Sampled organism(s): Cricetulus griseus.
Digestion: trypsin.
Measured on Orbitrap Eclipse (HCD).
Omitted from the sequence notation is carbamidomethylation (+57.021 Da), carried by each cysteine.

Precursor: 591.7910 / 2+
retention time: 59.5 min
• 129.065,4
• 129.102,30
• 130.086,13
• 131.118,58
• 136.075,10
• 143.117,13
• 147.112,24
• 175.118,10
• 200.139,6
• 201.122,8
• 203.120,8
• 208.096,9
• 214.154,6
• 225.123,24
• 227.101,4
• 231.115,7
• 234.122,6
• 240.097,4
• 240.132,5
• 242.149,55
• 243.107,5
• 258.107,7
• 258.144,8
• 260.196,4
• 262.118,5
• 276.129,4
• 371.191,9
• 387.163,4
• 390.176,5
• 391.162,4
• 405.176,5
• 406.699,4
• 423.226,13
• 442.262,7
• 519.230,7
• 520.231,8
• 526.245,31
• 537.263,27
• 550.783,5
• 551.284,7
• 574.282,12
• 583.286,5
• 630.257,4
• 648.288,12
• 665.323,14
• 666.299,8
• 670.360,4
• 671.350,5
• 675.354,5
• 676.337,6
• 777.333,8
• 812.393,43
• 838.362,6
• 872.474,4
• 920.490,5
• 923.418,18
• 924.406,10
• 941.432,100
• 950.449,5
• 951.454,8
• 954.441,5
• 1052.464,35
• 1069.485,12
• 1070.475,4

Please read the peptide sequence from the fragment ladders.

Neutral precursor mass: 1181.567 Da, from m/z 591.7910 at charge 2+.

y ladder, read from the C-terminal end, beginning with water plus a proton (19.018):
y1 147.112: +128.094 = K
y3 423.226: +276.114 = a gap, perhaps E + F
y4 537.263: +114.037 = N
y5 665.323: +128.060 = Q
y6 812.393: +147.070 = F
y7 941.432: +129.039 = E
y8 1069.485: +128.053 = Q
From: last y ion; to: whole peptide (MH+); difference: 113.09 = L/I

We read the b series from the N-terminus, starting from a proton (1.007):
b2 242.149: +241.142 = a gap, perhaps L/I + Q
b3 371.191: +129.042 = E

Partial sequence: LQEFQN[gap 276.114]K. Leu and Ile weigh the same, so both are written L.

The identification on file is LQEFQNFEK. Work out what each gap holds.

276.114 = FE (calculated 276.111)
Calculated mass 1181.572 Da; observed 1181.567 Da.

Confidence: 0.99
Fragment assignments: y1-H2O = 129.102 | y1-NH3 = 130.086 | y1 = 147.112 | a2 = 214.154 | b2-NH3 = 225.123 | int NF-CO = 234.122 | int QE-H2O = 240.097 | b2 = 242.149 | int QN = 243.107 | int QE = 258.107 | y2-H2O = 258.144 | int NF = 262.118 | b3 = 371.191 | int QEF-H2O = 387.163 | int FQN = 390.176 | int NFE = 391.162 | int QEF = 405.176 | y6++ = 406.699 | y3 = 423.226 | y8-H2O++ = 526.245 | y4 = 537.263 | y5 = 665.323 | y6 = 812.393 | y7-H2O = 923.418 | y7-NH3 = 924.406 | y7 = 941.432 | y8-NH3 = 1052.464 | y8 = 1069.485